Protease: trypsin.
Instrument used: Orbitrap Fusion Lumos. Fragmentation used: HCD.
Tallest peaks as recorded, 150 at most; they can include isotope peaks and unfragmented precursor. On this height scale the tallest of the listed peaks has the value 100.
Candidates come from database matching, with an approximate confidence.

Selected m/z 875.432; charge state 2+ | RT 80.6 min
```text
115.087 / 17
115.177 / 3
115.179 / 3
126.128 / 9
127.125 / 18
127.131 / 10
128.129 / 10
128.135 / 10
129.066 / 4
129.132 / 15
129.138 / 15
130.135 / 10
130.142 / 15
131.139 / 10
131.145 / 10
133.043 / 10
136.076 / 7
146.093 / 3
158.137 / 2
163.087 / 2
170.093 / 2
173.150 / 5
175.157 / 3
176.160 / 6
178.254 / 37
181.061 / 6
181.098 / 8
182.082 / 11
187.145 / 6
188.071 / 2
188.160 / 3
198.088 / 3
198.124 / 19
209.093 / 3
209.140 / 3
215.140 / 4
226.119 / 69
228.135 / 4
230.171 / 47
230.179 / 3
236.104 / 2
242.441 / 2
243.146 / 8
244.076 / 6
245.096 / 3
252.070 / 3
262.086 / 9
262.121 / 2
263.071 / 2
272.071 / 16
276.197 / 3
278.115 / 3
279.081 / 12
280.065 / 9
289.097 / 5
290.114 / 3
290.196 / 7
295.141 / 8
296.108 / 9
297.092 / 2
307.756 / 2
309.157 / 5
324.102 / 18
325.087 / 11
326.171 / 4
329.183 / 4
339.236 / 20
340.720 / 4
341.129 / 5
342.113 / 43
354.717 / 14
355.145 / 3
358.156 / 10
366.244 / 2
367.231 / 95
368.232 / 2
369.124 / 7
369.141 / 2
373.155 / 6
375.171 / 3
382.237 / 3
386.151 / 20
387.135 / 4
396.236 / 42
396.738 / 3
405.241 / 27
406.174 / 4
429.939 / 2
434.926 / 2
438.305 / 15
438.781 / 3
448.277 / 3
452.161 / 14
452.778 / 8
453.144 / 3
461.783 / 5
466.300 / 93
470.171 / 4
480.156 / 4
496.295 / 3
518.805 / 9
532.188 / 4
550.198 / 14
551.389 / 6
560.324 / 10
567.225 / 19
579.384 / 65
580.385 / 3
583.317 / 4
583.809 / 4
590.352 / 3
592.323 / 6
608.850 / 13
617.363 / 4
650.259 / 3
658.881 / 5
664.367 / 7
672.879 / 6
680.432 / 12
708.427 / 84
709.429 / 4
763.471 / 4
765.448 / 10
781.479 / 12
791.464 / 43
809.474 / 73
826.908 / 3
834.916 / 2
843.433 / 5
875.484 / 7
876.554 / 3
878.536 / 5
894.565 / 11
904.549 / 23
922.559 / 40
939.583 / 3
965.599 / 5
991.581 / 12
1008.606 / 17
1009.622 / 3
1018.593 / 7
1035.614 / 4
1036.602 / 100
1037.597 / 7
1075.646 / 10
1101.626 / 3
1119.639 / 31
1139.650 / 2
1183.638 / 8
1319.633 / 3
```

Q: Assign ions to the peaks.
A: 182.082 y1 +Y, 342.113 y2 +C(cam), 470.171 y3 +Q, 567.225 y4 +P, 367.231 b1 +(tmt)-H, 466.300 b2 +V, 579.384 b3 +L, 708.427 b4 +E, 809.474 b5 +T, 922.559 b6 +L, 461.783 b6²⁺, 1036.602 b7 +N, 518.805 b7²⁺, 1183.638 b8 +M(ox), 592.323 b8²⁺, 324.102 y2-H2O, 452.161 y3-H2O, 453.144 y3-NH3, 550.198 y4-NH3, 650.259 y5-CH4SO, 1319.633 y11-CH4SO, 791.464 b5-H2O, 904.549 b6-H2O, 452.778 b6-H2O²⁺, 1018.593 b7-H2O, 1119.639 b8-CH4SO, 583.317 b8-H2O²⁺, 583.809 b8-NH3²⁺, 339.236 a1, 438.305 a2, 551.389 a3, 680.432 a4, 781.479 a5, 894.565 a6, 1008.606 a7, 843.433 precursor-CH4SO²⁺, 187.145 internal TL-CO, 198.124 internal PQ-CO, 215.140 internal TL, 226.119 internal PQ, 228.135 internal LN, 245.096 internal M(ox)P, 262.086 internal NM(ox), 289.097 internal QC(cam), 329.183 internal TLN, 373.155 internal M(ox)PQ, 375.171 internal LNM(ox), 386.151 internal PQC(cam), 133.043 imm. C(cam), 136.076 imm. Y, 230.171 tag ion, 126.128 reporter ion, 127.125 reporter ion, 127.131 reporter ion, 128.129 reporter ion, 128.135 reporter ion, 129.132 reporter ion, 129.138 reporter ion, 130.135 reporter ion, 130.142 reporter ion, 131.139 reporter ion, 131.145 reporter ion, 368.232 b1 iso1, 580.385 b3 iso1, 709.429 b4 iso1, 1037.597 b7 iso1

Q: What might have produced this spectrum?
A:
#1 (tmt)-HVLETLNM(ox)PQC(cam)Y - 99%

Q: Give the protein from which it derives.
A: Methyltransferase FkbM family (Dhaf_4179, B8FTU5), residues 9 to 20.

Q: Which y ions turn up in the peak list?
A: y1, y2, y3 and y4.